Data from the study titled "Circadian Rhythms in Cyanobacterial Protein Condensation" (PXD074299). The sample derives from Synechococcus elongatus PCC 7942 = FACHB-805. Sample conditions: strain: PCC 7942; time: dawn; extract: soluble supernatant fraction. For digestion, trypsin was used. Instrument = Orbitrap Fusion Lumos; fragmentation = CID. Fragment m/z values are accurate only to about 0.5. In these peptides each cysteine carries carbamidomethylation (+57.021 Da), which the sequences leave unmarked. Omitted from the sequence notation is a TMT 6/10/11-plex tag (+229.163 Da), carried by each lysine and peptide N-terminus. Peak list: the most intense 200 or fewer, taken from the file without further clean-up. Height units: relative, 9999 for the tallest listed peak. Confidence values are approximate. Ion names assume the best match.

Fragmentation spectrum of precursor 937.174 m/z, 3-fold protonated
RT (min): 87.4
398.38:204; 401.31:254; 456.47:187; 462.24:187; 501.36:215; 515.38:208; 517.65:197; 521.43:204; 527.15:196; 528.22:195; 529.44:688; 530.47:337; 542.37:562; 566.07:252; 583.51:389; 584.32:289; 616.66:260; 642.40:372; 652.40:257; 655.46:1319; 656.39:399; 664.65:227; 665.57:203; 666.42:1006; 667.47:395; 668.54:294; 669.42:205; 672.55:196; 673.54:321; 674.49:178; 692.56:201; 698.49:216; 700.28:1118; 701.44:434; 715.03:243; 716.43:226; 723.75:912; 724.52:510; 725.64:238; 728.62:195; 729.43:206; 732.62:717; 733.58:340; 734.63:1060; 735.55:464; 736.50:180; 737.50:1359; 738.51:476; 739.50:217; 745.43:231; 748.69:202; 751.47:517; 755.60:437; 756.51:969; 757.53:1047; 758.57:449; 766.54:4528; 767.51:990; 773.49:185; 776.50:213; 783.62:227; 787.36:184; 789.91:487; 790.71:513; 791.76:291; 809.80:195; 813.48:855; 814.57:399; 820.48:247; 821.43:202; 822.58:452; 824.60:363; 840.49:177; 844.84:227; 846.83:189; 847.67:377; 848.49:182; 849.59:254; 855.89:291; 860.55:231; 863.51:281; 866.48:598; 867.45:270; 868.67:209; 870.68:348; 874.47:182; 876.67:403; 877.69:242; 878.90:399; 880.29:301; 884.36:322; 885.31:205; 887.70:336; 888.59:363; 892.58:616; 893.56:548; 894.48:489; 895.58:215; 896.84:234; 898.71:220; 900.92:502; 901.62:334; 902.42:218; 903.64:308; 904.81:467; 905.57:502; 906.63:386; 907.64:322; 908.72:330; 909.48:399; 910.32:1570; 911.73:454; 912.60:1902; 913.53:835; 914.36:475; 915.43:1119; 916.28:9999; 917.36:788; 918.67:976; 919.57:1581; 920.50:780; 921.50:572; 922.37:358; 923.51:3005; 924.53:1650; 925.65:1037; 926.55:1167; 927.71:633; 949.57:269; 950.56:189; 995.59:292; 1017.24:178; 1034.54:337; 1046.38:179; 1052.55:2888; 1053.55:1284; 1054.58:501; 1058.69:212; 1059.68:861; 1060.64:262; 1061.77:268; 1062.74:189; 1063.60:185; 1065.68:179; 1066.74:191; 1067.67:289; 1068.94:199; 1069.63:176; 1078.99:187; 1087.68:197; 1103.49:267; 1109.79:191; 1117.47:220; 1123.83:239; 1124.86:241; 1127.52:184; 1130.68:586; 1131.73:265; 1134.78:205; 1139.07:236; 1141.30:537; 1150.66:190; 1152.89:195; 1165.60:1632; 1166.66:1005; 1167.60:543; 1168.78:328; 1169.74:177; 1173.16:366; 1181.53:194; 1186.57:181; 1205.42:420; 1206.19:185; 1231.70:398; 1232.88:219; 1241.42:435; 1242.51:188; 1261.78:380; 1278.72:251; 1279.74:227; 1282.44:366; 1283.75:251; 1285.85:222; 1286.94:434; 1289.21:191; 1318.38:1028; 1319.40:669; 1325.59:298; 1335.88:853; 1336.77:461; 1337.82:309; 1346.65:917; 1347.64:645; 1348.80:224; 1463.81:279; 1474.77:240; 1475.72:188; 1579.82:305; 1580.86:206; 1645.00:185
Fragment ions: 401.31: y3 +LLR, 529.44: y4 +Q, 666.42: y5 +H, 737.50: y6 +A, 866.48: y7 +E, 923.51: y8 +G, 1052.55: y9 +E, 1165.60: y10 +I, 1278.72: y11 +L, 1335.88: y12 +G, 1463.81: y13 +Q, 542.37: b3 +VNV, 655.46: b4 +L, 756.51: b5 +T, 813.48: b6 +G, 912.60: b7 +V, 1059.68: b8 +M(ox), 1130.68: b9 +A, 1231.70: b10 +T, 1346.65: b11 +D, 1474.77: b12 +Q, 766.54: b13^2 +G, 1318.38: b23^2, 757.53: b13-H2O^2, 656.39: b4+i, 667.47: y5+i, 814.57: b6+i, 867.45: y7+i, 913.53: b7+i, 924.53: y8+i, 1053.55: y9+i, 1060.64: b8+i, 1131.73: b9+i, 1166.66: y10+i, 1232.88: b10+i, 1279.74: y11+i, 1336.77: y12+i, 1347.64: b11+i, 1475.72: b12+i
Putative IDs:
#1 VNVLTGVM(ox)ATDQGLIEGEAHQLLR 0.99
PTMs: oxidation on M8 | Chemical formula: C118[13C]4H206N33[15N]O39S | Intensity explained: 35% | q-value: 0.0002 | Stretches of unproven order: V1-V3